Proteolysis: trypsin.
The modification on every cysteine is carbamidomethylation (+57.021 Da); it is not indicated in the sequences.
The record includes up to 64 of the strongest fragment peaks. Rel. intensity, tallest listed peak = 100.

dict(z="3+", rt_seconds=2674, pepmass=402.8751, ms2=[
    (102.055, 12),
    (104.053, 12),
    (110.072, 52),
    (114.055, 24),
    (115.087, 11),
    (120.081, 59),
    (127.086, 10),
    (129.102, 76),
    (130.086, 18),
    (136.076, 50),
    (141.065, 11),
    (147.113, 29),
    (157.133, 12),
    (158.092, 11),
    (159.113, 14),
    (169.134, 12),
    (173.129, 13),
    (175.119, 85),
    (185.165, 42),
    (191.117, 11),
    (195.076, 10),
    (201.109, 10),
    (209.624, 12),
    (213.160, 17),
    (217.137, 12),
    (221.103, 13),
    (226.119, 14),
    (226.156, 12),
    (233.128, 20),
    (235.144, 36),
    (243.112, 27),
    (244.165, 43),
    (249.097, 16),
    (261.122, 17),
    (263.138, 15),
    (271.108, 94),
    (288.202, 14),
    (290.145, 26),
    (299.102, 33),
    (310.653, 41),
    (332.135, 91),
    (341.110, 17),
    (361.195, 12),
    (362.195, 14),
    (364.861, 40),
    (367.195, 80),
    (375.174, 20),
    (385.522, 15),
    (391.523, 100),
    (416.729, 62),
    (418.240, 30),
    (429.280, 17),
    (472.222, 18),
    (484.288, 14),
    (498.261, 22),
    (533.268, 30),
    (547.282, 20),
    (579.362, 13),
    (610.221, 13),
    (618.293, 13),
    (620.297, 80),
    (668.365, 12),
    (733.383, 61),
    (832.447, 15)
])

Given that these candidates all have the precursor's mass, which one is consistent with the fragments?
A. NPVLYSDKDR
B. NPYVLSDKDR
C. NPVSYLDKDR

Select B (NPYVLSDKDR). For the b and y ions, the match counts are 8 for A, 12 for B and 6 for C.

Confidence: firm, 99%
Peak assignments: 175.119 (y1), 620.297 (y5), 367.195 (y6^2+), 416.729 (y7^2+), 733.383 (y6), 136.076 (imm Y), 310.653 (y5^2+), 364.861 (y9^3+), 418.240 (y3), 533.268 (y4), 290.145 (y2), 498.261 (y8^2+), 832.447 (y7), 209.624 (y3^2+), 158.092 (y1-NH3), 201.109 (y3-NH3^2+), 195.076 (b2-NH3)